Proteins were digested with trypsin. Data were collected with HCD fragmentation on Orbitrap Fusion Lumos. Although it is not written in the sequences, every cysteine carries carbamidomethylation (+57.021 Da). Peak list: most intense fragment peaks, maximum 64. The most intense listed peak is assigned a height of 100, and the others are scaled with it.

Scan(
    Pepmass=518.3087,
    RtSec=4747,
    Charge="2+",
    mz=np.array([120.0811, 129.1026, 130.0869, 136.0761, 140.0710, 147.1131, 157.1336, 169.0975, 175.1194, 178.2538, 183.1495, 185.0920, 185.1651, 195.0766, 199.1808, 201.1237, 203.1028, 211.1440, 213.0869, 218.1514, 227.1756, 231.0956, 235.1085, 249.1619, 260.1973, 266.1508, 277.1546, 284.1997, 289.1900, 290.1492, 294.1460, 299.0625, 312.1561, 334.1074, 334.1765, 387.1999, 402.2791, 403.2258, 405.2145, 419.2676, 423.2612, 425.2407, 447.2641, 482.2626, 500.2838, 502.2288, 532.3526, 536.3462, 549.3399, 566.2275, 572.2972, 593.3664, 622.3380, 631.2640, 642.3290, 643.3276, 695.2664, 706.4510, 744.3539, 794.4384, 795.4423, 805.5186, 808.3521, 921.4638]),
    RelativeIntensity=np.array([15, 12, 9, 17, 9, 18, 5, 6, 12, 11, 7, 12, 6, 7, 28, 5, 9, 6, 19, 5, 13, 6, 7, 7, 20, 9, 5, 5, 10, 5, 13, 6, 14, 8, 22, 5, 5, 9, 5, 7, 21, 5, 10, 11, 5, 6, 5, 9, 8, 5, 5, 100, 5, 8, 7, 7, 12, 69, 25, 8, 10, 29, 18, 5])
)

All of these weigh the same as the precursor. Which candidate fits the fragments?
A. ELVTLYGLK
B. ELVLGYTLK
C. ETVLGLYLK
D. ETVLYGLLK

The peptide is ETVLGLYLK (C).

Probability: 99%
Interpreted peaks:
mz,ion
129.1026,y1-H2O
130.0869,y1-NH3
136.0761,immonium Y
147.1131,y1
201.1237,int. TV
203.1028,a2
213.0869,b2-H2O
231.0956,b2
249.1619,int. LY-CO
260.1973,y2
277.1546,int. LY
284.1997,int. LGL
312.1561,b3-H2O
334.1765,int. GLY
423.2612,y3
425.2407,b4-H2O
447.2641,int. LGLY
482.2626,b5-H2O
536.3462,y4
593.3664,y5
706.4510,y6
805.5186,y7